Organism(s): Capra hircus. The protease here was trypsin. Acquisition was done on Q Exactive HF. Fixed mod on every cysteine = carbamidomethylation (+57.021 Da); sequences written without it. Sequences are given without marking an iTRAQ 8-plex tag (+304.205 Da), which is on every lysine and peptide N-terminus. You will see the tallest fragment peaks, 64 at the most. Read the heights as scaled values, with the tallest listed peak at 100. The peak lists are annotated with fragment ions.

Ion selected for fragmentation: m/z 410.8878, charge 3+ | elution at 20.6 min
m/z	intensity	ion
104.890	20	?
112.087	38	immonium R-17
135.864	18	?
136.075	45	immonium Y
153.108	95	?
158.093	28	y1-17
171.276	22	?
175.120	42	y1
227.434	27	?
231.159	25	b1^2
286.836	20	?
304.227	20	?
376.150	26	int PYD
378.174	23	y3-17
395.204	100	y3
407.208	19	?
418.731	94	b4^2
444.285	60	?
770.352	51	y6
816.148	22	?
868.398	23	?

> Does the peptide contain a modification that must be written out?
Modifications to report: none.

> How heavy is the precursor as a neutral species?
Neutral mass = 3 × (m/z − 1.00728) = 1229.642 Da.

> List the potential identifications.
RPYDYGR (fairly high)

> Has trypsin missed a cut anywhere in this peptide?
None.

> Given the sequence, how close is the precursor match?
The m/z should be 410.8893 in theory, so the error is -3.6 ppm.

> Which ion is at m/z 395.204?
m/z 395.204: y3, the last 3 residues (YGR), charge 1+.